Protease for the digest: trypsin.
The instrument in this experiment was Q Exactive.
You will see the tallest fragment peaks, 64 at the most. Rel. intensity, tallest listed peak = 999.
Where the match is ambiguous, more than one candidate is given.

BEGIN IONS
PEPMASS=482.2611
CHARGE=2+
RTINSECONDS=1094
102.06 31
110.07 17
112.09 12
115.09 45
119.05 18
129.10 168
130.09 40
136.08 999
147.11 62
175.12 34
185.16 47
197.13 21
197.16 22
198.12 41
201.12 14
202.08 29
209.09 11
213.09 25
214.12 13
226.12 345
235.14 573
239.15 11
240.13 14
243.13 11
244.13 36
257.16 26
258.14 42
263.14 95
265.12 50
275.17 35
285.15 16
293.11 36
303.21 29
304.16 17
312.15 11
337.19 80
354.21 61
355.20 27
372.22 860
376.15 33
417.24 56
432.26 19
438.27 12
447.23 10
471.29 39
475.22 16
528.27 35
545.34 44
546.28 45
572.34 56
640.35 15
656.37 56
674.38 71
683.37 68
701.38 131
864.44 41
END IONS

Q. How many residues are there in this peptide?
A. Residue count: 8.

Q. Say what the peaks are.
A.
136.08 → imm. Y
372.22 → y3
235.14 → a2
226.12 → int(PQ)
129.10 → y1-H2O
701.38 → y6
263.14 → b2
683.37 → y6-H2O
147.11 → y1
354.21 → y3-H2O
572.34 → y5
265.12 → int(YE-CO)
258.14 → y2-NH3
864.44 → y7
198.12 → int(PQ-CO)
130.09 → y1-NH3
471.29 → y4
293.11 → int(YE)
275.17 → y2
102.06 → imm. E
355.20 → y3-NH3
257.16 → y2-H2O
197.13 → int(VP)
475.22 → b4-H2O
201.12 → int(TV)

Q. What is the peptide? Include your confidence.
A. VYETVPQK [almost certain]
Another precursor seems to contribute: KIVNSNIEIERK, charge 3, m/z 481.62; its peaks: y2 303.21, y3 432.26, y4 545.34, b6 656.37, y5 674.38